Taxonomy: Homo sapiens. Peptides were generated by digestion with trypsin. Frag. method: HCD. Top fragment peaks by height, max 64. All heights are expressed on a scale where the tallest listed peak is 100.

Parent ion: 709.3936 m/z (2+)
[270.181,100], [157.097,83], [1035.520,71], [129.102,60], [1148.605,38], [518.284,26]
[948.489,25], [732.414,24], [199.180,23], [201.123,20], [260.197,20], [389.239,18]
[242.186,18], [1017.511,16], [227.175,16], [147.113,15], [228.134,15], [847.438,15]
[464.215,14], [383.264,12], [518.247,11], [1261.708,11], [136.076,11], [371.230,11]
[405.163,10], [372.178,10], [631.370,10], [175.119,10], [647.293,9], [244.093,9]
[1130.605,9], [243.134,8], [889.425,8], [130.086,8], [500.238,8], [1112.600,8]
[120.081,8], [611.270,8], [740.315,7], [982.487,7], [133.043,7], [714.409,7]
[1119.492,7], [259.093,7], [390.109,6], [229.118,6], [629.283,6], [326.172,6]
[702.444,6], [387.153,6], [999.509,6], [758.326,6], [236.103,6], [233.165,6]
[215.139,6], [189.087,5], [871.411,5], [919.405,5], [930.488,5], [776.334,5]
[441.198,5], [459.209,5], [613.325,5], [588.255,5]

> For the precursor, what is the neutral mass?
The value is 1416.773 Da, the product of (m/z − 1.00728) and 2.

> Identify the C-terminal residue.
Lysine (K).

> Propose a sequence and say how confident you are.
[Carbamyl]-LILSTDTLEELK
Confidence: near certain
Alternatives: n/a

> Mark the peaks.
270.181 (b2) | 157.097 (b1) | 1035.520 (y9) | 129.102 (a1) | 1148.605 (y10) | 518.284 (y4) | 948.489 (y8) | 732.414 (y6) | 199.180 (int(IL-28)) | 201.123 (int(LS)) | 260.197 (y2) | 389.239 (y3) | 242.186 (a2) | 1017.511 (y9-18) | 227.175 (int(IL)) | 147.113 (y1) | 847.438 (y7) | 383.264 (b3) | 371.230 (y3-18) | 405.163 (int(STDT)) | 372.178 (int(LEE)) | 631.370 (y5) | 243.134 (int(LE)) | 130.086 (y1-17) | 714.409 (y6-18) | 259.093 (int(EE)) | 215.139 (int(TL)) | 189.087 (int(ST)) | 459.209 (int(DTLE))

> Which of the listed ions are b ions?
b1, b2 and b3.

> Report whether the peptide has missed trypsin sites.
None.

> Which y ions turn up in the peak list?
y1, y2, y3, y4, y5, y6, y7, y8, y9 and y10.

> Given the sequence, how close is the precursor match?
Taking 709.3929 as the calculated m/z, the error equals +1.0 ppm.